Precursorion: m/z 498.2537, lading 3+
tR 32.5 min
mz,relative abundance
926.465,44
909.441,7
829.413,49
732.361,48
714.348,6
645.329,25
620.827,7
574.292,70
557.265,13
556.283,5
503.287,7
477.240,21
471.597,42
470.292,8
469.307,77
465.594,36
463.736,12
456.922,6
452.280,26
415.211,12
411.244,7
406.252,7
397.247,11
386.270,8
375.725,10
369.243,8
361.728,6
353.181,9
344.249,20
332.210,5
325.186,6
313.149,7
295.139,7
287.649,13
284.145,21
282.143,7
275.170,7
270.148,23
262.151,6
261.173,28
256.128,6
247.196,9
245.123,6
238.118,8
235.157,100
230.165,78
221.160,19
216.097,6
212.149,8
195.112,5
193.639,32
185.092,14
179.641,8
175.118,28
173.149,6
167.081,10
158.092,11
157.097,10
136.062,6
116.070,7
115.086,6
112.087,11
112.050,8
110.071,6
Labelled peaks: 112.09 immonium R-NH3, 157.10 int PS-CO, 158.09 y1-NH3+, 167.08 int PS-H2O, 175.12 y1+, 185.09 int PS, 193.64 b1++, 195.11 int PP, 216.10 int SQ, 235.16 b2-H3PO4++, 238.12 int PSA-H2O, 245.12 y2-NH3+, 256.13 int PSA, 262.15 y2+, 282.14 int PPS, 284.15 b2++, 287.65 y5++, 295.14 int PSQ-H2O, 313.15 int PSQ, 332.21 b4-H3PO4++, 353.18 int PPSA, 375.73 b5-H3PO4++, 386.27 b1+, 411.24 b6-H3PO4++, 415.21 y8++, 463.74 y9++, 465.59 prec-H3PO4+++, 469.31 b2-H3PO4+, 477.24 y4+, 503.29 b8-H3PO4++, 556.28 y5-H2O+, 557.27 y5-NH3+, 574.29 y5+, 645.33 y6+, 714.35 y7-H2O+, 732.36 y7+, 829.41 y8+, 909.44 y9-NH3+, 926.47 y9+
Peptide: (tmt)-RT(ph)PPSAPSQSR (99%)
Error: -0.4 ppm
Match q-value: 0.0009
Source protein: Serine/arginine repetitive matrix protein 2 (SRRM2, Q9UQ35)
Protein positions: 2408-2418
Species: Homo sapiens
Specificity: one end was not made by the enzyme

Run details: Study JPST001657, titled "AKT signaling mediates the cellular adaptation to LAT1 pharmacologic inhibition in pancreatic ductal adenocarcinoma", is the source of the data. The biological source of the sample is Homo sapiens. Protease used: trypsin. Instrument of acquisition: Q Exactive.